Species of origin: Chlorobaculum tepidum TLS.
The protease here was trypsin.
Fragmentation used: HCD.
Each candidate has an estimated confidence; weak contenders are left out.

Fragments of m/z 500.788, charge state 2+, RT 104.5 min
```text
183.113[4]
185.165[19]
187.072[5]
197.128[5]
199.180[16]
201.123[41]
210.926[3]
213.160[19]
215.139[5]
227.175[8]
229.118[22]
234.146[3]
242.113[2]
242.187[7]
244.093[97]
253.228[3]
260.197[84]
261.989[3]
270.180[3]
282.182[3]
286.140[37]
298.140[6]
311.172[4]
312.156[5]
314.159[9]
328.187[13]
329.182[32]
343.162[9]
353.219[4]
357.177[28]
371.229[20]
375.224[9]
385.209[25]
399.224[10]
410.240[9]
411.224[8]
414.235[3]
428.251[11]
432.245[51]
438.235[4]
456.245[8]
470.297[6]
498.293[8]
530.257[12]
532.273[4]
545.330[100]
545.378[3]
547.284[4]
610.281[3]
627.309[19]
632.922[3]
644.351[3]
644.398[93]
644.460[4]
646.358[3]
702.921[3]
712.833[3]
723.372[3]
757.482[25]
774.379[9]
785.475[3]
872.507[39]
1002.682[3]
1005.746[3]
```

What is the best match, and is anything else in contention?
1) GADLVIGDIK | 99%

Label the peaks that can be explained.
185.165 internal-LV-CO
187.072 internal-AD
201.123 internal-DL-CO
213.160 internal-LV
229.118 internal-DL
242.187 y2-H2O
244.093 b3
260.197 y2
270.180 internal-VIG
286.140 internal-IGD
328.187 internal-DLV
329.182 a4
357.177 b4
375.224 y3
385.209 internal-VIGD
399.224 internal-ADLV
414.235 y4-H2O
428.251 a5
432.245 y4
438.235 b5-H2O
456.245 b5
545.330 y5
644.398 y6
723.372 b8-H2O
757.482 y7
872.507 y8

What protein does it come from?
3-oxoacyl-[acyl-carrier-protein] reductase (fabG, Q8KAP0), residues 28 to 37.

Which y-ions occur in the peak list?
y2, y3, y4, y5, y6, y7 and y8.

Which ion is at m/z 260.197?
The annotation at m/z 260.197 is y2, which stands for the last 2 residues (IK), charge 1+.

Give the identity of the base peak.
The ion y5 gives the peak at m/z 545.330; it corresponds to the last 5 residues (IGDIK), charge 1+.